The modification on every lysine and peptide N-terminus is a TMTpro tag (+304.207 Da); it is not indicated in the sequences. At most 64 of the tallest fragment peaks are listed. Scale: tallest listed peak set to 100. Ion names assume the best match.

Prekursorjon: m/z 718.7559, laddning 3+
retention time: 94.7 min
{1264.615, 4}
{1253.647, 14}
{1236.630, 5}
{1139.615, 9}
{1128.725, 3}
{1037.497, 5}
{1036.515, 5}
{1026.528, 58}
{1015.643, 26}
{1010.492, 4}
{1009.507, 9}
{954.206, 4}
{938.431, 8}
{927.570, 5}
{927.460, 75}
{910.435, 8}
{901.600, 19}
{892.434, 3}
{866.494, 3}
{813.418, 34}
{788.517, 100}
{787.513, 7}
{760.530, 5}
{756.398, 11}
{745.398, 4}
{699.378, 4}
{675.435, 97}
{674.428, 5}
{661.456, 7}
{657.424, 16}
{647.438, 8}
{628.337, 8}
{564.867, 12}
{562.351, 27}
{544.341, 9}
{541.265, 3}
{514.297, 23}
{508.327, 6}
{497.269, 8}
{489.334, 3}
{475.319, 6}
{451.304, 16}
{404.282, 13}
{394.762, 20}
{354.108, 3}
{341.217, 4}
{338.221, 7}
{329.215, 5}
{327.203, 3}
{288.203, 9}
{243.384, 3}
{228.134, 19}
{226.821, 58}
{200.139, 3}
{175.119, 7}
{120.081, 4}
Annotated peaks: 175.119 y1 | 288.203 y2 | 514.297 y4 | 628.337 y5 | 699.378 y6 | 756.398 y7 | 813.418 y8 | 927.460 y9 | 1026.528 y10 | 1139.615 y11 | 1253.647 y12 | 404.282 b1 | 475.319 b2 | 562.351 b3 | 675.435 b4 | 788.517 b5 | 901.600 b6 | 1015.643 b7 | 1128.725 b8 | 497.269 y4-NH3 | 910.435 y9-NH3 | 1009.507 y10-NH3 | 1236.630 y12-NH3 | 544.341 b3-H2O | 657.424 b4-H2O | 647.438 a4 | 200.139 internal IN-CO | 228.134 internal IN | 327.203 internal NIV | 341.217 internal IIN
Hits:
1) VASLIINIVNGGANPELR - 0.99
PTMs: only the fixed ones | Elemental formula: C89[13C]7H165N25[15N]2O28 | Monoisotopic mass: 2153.2493 Da | Matched intensity: 75% | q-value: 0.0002 | Protein: Pkn protein (pkn, Q6MIK7) | Protein positions: 581-598 | Protein's organism: Bdellovibrio bacteriovorus | Residues the ladder does not order: P15-E16

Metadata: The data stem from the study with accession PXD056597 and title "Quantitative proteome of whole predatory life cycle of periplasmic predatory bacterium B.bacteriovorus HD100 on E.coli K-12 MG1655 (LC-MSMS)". This one is from Bdellovibrio bacteriovorus HD100. Cell pellets boiled in SDS/DTT, SP3 cleanup, trypsin digestion, TMTpro 18-plex labelling with pooled reference, high-pH reversed-phase prefractionation into 9 pools, nano-LC C18 DDA on Orbitrap with HCD. Conditions of this sample: strain: HD100 and K-12 MG1655; material: cell pellet; genotype: wild type; medium: Ca/HEPES buffer. Digestion protease: trypsin. What were the spectra measured on? Orbitrap Fusion Lumos.